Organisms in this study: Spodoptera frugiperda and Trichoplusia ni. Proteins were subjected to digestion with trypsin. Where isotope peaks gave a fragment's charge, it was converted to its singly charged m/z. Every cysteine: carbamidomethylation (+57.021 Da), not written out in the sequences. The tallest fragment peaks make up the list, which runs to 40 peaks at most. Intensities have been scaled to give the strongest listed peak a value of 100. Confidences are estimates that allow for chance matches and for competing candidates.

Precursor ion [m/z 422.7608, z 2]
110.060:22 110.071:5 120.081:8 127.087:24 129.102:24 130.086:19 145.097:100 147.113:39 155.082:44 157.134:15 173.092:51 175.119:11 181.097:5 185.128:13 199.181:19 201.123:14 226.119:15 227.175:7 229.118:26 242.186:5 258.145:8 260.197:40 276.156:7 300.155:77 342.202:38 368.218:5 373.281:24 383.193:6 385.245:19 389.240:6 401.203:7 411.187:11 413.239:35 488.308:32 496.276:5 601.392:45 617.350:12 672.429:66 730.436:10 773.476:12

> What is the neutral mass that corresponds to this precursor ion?
843.507 Da. Working: subtract the proton mass 1.00728 from the m/z, then multiply by 2.

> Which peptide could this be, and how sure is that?
ATALDLLK (prob. 0.95)

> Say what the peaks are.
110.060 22 none
110.071 5 none
120.081 8 none
127.087 24 none
129.102 24 y1-H2O
130.086 19 y1-NH3
145.097 100 a2
147.113 39 y1
155.082 44 b2-H2O
157.134 15 internal AL-CO
173.092 51 b2
175.119 11 none
181.097 5 none
185.128 13 internal AL
199.181 19 internal LL-CO
201.123 14 internal LD-CO
226.119 15 b3-H2O
227.175 7 internal LL
229.118 26 internal LD
242.186 5 y2-H2O
258.145 8 none
260.197 40 y2
276.156 7 none
300.155 77 internal ALD
342.202 38 internal LDL
368.218 5 none
373.281 24 y3
383.193 6 none
385.245 19 none
389.240 6 none
401.203 7 internal TALD
411.187 11 none
413.239 35 internal ALDL
488.308 32 y4
496.276 5 none
601.392 45 y5
617.350 12 none
672.429 66 y6
730.436 10 none
773.476 12 y7

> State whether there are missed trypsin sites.
None present.